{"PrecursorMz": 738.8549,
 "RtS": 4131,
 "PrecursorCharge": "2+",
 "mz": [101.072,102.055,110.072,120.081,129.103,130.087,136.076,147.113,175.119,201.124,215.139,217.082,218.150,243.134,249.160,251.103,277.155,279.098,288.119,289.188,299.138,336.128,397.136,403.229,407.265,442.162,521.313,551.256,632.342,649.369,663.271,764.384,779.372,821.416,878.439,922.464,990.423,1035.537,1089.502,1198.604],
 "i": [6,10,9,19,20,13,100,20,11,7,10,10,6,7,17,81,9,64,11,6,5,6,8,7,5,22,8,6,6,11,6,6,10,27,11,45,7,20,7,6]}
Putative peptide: DYYLTGDQNFLK
Confidence in the match: 0.99
Modifications: none | Bond coverage: 9 of 11 | Species: Homo sapiens | Observed mass: 1475.695 Da
Labelled peaks: 101.072 -> immonium Q, 120.081 -> immonium F, 129.103 -> y1-H2O, 130.087 -> y1-NH3, 136.076 -> immonium Y, 147.113 -> y1, 215.139 -> internal-LT, 249.160 -> internal-YL-CO, 251.103 -> a2, 277.155 -> internal-YL, 279.098 -> b2, 407.265 -> y3, 442.162 -> b3, 521.313 -> y4, 632.342 -> y5-NH3, 649.369 -> y5, 764.384 -> y6, 821.416 -> y7, 922.464 -> y8, 1035.537 -> y9, 1198.604 -> y10

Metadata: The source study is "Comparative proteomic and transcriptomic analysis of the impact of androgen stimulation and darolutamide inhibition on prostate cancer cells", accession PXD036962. The analysed material came from Homo sapiens. Sample conditions: strain: VCaP; material: prostate cancer cell line. Digestion: trypsin. Instrument used: Q Exactive Plus. Fragmentation used: HCD.